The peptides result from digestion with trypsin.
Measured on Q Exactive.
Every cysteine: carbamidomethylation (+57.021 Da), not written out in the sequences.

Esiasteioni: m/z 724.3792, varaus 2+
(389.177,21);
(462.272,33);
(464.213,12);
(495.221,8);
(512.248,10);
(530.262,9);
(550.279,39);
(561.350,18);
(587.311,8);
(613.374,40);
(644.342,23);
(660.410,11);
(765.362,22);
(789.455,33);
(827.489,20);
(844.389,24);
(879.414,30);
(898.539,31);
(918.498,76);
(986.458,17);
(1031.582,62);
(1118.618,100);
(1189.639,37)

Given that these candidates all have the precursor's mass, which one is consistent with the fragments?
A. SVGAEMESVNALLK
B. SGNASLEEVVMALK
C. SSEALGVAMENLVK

Choice B, SGNASLEEVVMALK. How many b and y ions match? 0 for A, 9 for B and 0 for C.

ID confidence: 99%
Fragment ions:
462.272  y4
512.248  b6-H2O
530.262  b6
561.350  y5
660.410  y6
789.455  y7
918.498  y8
1031.582  y9
1118.618  y10
1189.639  y11